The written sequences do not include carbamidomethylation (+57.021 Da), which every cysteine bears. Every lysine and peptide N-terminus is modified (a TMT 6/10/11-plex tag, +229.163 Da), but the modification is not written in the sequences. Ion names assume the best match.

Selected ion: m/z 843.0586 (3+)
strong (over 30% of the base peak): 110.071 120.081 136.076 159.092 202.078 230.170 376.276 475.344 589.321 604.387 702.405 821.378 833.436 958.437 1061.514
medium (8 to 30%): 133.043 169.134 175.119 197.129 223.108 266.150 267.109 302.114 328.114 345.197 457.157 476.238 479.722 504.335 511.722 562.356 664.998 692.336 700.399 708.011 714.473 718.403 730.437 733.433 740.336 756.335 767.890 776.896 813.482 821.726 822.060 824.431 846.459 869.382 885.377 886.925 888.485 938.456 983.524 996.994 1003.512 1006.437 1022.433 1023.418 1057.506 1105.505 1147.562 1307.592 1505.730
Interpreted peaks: 175.119 y1 | 756.335 y6 | 885.377 y7 | 1022.433 y8 | 511.722 y8++ | 345.197 b1 | 476.238 b2 | 589.321 b3 | 702.405 b4 | 888.485 b5 | 1003.512 b6 | 1147.562 b8 | 1307.592 b9 | 1505.730 b11 | 692.336 y6-CH4SO | 821.378 y7-CH4SO | 958.437 y8-CH4SO | 479.722 y8-CH4SO++ | 1057.506 y9-CH4SO | 821.726 p-CH4SO+++ | 110.071 imm H | 120.081 imm F | 133.043 imm C(cam) | 159.092 imm W | 230.170 tag ion | 822.060 p-CH4SO+++ isotope
Possible peptides: {"DMILWDGSCVVHEAFSM[Oxidation]ER": "99%"}
Modifications: oxidation on M17
Formula: C106[13C]4H168N27[15N]O34S3
Precursor mass error: -0.2 ppm
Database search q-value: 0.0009
Order not shown by the fragments: G7-S8, A14-E18

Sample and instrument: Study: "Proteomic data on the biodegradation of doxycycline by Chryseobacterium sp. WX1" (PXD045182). Organism: Chryseobacterium sp. P567. Conditions of this sample: strain: WX1; material: cells; time: 24 h; medium: doxycycline degradation medium. Proteins were cut into peptides with trypsin. Acquired on Orbitrap Exploris 480 with HCD.